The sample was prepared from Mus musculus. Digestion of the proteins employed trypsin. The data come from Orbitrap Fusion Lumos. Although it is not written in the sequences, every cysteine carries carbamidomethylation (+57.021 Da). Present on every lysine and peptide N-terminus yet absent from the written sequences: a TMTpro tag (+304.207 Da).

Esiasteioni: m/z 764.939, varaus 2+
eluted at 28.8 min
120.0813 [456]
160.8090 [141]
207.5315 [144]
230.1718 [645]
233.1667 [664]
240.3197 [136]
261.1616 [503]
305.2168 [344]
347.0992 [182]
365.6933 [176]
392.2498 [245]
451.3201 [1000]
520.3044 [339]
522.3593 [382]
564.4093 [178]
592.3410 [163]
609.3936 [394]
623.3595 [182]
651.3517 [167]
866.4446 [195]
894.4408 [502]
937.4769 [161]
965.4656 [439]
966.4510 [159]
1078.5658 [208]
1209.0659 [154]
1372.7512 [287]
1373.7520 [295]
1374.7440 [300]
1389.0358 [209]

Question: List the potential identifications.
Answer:
1) SQMNEALK | 0.99

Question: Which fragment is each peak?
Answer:
- y1, 451.3201
- b5, 894.4408
- b6, 965.4656
- cleaved tag, 305.2168
- b2, 520.3044
- b1, 392.2498
- b7, 1078.5658
- a5, 866.4446
- a3, 623.3595
- y2, 564.4093
- b3, 651.3517
- a6, 937.4769

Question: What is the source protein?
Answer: Protein FAM151B (Fam151b, D3YUE4), residues 43 to 50.

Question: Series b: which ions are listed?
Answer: b1, b2, b3, b5, b6 and b7.

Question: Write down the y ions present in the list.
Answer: y1 and y2.